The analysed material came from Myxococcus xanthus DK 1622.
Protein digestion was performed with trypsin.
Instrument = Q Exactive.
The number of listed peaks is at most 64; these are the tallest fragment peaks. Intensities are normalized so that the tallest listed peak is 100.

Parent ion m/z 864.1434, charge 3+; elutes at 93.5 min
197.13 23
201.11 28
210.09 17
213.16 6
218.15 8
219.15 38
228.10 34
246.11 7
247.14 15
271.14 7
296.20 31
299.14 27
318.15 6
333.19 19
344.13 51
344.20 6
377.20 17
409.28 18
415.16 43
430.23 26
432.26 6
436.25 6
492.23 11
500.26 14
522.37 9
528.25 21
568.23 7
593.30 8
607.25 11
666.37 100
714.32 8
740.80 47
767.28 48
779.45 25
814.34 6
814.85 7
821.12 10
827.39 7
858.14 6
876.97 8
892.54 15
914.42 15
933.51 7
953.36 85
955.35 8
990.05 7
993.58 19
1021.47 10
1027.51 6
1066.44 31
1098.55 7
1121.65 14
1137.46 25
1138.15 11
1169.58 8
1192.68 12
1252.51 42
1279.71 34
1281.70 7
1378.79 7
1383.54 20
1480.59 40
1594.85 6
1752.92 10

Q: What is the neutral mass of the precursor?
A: Computed: 2589.408 Da. Method: (m/z − 1.00728) × 3.

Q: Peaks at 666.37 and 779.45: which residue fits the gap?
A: Taking the difference yields 113.08, in agreement with leucine or isoleucine (L/I), residue mass 113.08.

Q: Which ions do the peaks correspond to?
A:
333.19  y3+ +SAR
432.26  y4+ +V
666.37  y6+ +PH
779.45  y7+ +L
892.54  y8+ +L
993.58  y9+ +T
1121.65  y10+ +Q
1192.68  y11+ +A
1279.71  y12+ +S
1378.79  y13+ +V
1594.85  y15+ +DT
1752.92  y17+ +SA
876.97  y17++
933.51  y18++ +L
990.05  y19++ +L
246.11  b3+ +ASS
228.10  b3-H2O+
299.14  b4-H2O+
858.14  precursor-H2O+++
296.20  internal PVV
409.28  internal PVVL
522.37  internal PVVLL

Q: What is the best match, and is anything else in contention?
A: ASSAPVVLLSADTVSAQTLLPHVSAR (confidence 99%)

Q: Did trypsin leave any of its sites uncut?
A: Zero missed sites.

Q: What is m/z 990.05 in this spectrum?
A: The signal at m/z 990.05 corresponds to y19++, namely the last 19 residues (LLSADTVSAQTLLPHVSAR), charge 2+.